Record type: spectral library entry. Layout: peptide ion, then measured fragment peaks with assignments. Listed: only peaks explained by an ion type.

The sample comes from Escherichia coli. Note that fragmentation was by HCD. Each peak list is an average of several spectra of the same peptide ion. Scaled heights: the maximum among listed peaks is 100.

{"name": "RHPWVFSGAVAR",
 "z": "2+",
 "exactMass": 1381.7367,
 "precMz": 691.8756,
 "mz_array": [110.072,112.088,120.082,157.109,158.093,175.120,229.131,235.120,246.158,266.174,277.142,284.141,294.169,383.210,475.246,484.251,519.770,545.297,560.318,569.305,604.823,613.829,676.371,682.879,683.367,707.387,806.456,823.440,992.535,1038.531,1089.590,1109.604,1137.601,1180.641,1208.637,1226.649],
 "intensity_array": [49,25,21,62,10,71,13,28,4,7,33,10,30,6,8,10,17,14,6,5,39,17,8,17,100,14,15,4,14,17,97,8,10,12,21,56],
 "annotation": ["imm. H","imm. R-17","imm. F","y1-18","y1-17","y1","y2-17","int HP","y2","a2","b2-17","int PW","b2","int PWV","b8-18^2+","b8^2+","b9^2+","y10^2+","y6","b10^2+","b11^2+","y11^2+","b5","prec-18^2+","prec-17^2+","y7","y8","b6","y9","b9","y10","a10","b10","a11","b11","y11"]}
Est. probability: 99%